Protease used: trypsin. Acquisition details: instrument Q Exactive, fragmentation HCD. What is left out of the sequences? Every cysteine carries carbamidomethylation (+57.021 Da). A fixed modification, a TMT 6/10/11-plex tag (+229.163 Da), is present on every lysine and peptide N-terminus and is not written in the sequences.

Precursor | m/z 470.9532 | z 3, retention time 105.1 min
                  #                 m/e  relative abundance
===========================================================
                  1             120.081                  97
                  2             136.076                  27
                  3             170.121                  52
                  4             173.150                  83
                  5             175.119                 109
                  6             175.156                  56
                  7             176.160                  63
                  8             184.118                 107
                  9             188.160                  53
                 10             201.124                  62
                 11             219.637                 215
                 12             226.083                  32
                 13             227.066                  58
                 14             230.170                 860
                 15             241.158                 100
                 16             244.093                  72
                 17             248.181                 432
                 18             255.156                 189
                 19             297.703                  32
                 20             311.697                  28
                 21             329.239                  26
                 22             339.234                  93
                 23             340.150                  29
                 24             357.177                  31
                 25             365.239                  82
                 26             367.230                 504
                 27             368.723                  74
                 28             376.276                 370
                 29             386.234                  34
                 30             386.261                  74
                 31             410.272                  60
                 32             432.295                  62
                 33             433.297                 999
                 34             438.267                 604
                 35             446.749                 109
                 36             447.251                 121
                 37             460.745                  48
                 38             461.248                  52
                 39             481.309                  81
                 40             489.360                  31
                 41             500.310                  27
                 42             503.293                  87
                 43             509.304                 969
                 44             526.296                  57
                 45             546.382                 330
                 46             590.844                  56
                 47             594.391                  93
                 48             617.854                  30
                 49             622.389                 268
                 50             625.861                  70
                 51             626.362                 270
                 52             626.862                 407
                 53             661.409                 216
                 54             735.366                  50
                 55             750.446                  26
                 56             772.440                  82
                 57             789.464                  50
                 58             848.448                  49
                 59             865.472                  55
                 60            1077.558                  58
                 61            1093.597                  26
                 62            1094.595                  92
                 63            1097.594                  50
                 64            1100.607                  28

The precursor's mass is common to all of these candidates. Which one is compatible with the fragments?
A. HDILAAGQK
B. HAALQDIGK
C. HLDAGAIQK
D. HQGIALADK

HAALQDIGK, labeled B. The number of matched b and y ions is 3 for A, 15 for B, 3 for C and 4 for D.

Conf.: confident
Assigned peaks:
y2: 433.297
b3: 509.304
intact tag: 230.170
b2: 438.267
b1: 367.230
y1: 376.276
y3: 546.382
b4: 622.389
y4: 661.409
b2++: 219.637
b3++: 255.156
b1++: 184.118
a4: 594.391
a1: 339.234
y5-NH3: 772.440
a3: 481.309
internal QD: 244.093
a2: 410.272
b6: 865.472
y5: 789.464
b6-NH3: 848.448
y5-H2O++: 386.234
internal LQD: 357.177
b4++: 311.697
b5: 750.446